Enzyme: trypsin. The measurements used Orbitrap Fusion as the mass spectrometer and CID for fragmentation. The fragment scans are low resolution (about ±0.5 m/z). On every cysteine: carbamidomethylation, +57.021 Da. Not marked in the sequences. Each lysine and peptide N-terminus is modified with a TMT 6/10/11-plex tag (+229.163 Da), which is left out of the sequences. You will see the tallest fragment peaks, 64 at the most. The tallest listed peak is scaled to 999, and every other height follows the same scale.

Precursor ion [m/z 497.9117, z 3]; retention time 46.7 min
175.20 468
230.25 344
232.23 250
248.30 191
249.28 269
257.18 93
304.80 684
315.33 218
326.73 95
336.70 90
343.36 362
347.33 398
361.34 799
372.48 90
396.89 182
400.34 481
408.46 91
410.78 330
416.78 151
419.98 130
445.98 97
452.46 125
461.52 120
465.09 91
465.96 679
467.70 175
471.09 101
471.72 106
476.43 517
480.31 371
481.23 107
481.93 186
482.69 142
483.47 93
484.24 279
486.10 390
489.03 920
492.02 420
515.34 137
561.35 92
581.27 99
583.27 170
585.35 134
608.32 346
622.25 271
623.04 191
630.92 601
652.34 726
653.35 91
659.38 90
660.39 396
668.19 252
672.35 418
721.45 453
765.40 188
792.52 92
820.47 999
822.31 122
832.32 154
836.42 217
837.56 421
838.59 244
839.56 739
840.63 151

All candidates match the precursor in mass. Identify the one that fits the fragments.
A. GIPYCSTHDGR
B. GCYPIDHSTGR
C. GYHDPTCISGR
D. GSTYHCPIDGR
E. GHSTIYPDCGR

The answer is A.

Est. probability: 99%
Fragment annotation:
- 175.20: y1
- 232.23: y2
- 347.33: y3
- 484.24: y4
- 585.35: y5
- 672.35: y6
- 336.70: y6²⁺
- 832.32: y7
- 416.78: y7²⁺
- 400.34: b2
- 660.39: b4
- 820.47: b5
- 410.78: b5²⁺
- 630.92: b9²⁺
- 659.38: b10²⁺
- 492.02: precursor-H2O³⁺